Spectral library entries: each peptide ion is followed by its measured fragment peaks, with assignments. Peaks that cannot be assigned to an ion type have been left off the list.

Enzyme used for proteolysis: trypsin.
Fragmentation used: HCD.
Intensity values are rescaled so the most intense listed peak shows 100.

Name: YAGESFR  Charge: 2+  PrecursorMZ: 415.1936
112.0876 / 2 <imm(R-NH3)>
120.0814 / 4 <imm(F)>
129.0664 / 2 <int AG>
136.0763 / 100 <imm(Y)>
158.0932 / 5 <y1-NH3>
175.1197 / 15 <y1>
187.0726 / 1 <int GE>
207.1138 / 29 <a2>
235.1089 / 7 <b2>
274.1056 / 1 <int GES>
305.1618 / 3 <y2-NH3>
322.1927 / 2 <y2>
392.1959 / 3 <y3-NH3>
409.2213 / 8 <y3>
538.2675 / 2 <y4>
577.2729 / 1 <y5-H2O>
578.2597 / 2 <y5-NH3>
595.2859 / 37 <y5>
649.2961 / 1 <y6-NH3>
655.2763 / 1 <b6>
666.3231 / 29 <y6>
Reliability: 0.99

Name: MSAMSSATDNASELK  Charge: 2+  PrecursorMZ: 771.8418
129.1028 / 100 <y1-H2O>
130.0870 / 19 <y1-NH3>
147.1134 / 36 <y1>
260.1983 / 15 <y2>
290.1182 / 8 <b3>
476.2746 / 16 <y4>
547.3136 / 15 <y5>
661.3589 / 21 <y6>
776.3835 / 13 <y7>
877.4306 / 30 <y8>
948.4669 / 43 <y9>
Reliability: 0.99

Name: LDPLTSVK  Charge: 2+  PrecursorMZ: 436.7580
129.1029 / 75 <y1-H2O>
130.0870 / 20 <y1-NH3>
147.1136 / 43 <y1>
183.1496 / 43 <int PL-CO>
197.1286 / 4 <int LT-H2O>
201.1243 / 65 <a2>
211.1451 / 28 <int PL>
215.1405 / 4 <int LT>
229.1195 / 46 <b2>
246.1819 / 9 <y2>
294.1831 / 4 <int PLT-H2O>
312.1941 / 13 <int PLT>
313.6995 / 10 <y6-H2O++>
322.7037 / 97 <y6++>
326.1734 / 4 <b3>
333.2146 / 21 <y3>
399.2258 / 19 <int PLTS>
416.2547 / 5 <y4-H2O>
434.2634 / 64 <y4>
498.2973 / 7 <int PLTSV>
529.3406 / 4 <y5-H2O>
547.3472 / 45 <y5>
626.3906 / 8 <y6-H2O>
644.3998 / 100 <y6>
759.4320 / 15 <y7>
Reliability: 0.99